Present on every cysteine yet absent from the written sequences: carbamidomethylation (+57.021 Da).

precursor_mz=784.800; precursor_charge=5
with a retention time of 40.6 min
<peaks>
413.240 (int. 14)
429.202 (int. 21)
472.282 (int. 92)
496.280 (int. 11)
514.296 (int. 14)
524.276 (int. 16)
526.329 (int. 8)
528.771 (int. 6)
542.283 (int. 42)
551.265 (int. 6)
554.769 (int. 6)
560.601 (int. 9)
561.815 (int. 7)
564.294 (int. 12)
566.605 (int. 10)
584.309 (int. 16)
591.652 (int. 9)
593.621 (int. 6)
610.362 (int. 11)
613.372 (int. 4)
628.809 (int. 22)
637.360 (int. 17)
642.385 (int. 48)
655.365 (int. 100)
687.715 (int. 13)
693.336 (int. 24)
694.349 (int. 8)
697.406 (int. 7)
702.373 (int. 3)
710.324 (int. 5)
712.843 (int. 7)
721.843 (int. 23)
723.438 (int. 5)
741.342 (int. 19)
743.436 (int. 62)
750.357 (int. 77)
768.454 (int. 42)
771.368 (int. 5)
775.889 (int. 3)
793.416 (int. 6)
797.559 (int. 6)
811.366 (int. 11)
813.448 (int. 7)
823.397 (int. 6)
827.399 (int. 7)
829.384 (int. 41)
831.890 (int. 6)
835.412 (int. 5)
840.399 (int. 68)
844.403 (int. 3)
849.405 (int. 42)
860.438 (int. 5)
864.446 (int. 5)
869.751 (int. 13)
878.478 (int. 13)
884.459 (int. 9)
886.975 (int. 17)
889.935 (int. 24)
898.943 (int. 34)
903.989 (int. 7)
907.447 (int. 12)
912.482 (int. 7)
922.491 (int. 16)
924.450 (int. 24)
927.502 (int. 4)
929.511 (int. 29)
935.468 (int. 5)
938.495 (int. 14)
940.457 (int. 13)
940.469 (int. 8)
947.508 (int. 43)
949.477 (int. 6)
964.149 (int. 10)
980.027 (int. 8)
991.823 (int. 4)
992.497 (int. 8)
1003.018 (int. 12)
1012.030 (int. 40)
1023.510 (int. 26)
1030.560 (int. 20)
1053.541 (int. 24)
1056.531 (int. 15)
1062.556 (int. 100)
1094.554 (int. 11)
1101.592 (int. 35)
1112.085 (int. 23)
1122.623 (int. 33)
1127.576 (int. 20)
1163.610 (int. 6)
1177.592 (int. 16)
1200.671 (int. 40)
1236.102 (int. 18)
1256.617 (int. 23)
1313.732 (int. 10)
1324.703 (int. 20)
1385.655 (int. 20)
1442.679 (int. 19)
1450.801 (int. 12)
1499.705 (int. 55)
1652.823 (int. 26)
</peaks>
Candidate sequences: {"GKEVAKAENEAEEGGPTVTESDIQHIVATWTGIPVEK": 0.99}
PTMs: none
Formula: C170H271N45O61
Theoretical neutral mass: 3918.9487 Da
Explained intensity: 61%
Bond coverage: 23 of 36
What each peak is: y4 at 472.282; b10(2+) at 528.771; b11(2+) at 564.294; b17(3+) at 566.605; b6 at 613.372; b12(2+) at 628.809; y6 at 642.385; b13(2+) at 693.336; b14-18(2+) at 712.843; b14(2+) at 721.843; b15-18(2+) at 741.342; y7 at 743.436; b15(2+) at 750.357; b8 at 813.448; b17-18(2+) at 840.399; b17(2+) at 849.405; b25(3+) at 869.751; b18-18(2+) at 889.935; b18(2+) at 898.943; y16(2+) at 903.989; b26(3+) at 907.447; y8-17 at 912.482; b9 at 927.502; y8 at 929.511; y17-18(2+) at 938.495; b27(3+) at 940.457; y17(2+) at 947.508; b19(2+) at 949.477; b28(3+) at 964.149; y18-18(2+) at 1003.018; y18(2+) at 1012.030; y9 at 1030.560; y19-18(2+) at 1053.541; b10 at 1056.531; y19(2+) at 1062.556; y10 at 1101.592; y20(2+) at 1112.085; b11 at 1127.576; y11 at 1200.671; b12 at 1256.617; y12 at 1313.732; b13 at 1385.655; b14 at 1442.679; y13 at 1450.801; b15 at 1499.705

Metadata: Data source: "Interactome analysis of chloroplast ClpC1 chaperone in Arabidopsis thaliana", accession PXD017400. The origin of the sample is Arabidopsis thaliana. Sample details: material: rosette leaf, StrepTactin affinity eluate. Digest: trypsin. Tandem mass spectra were obtained on Q Exactive.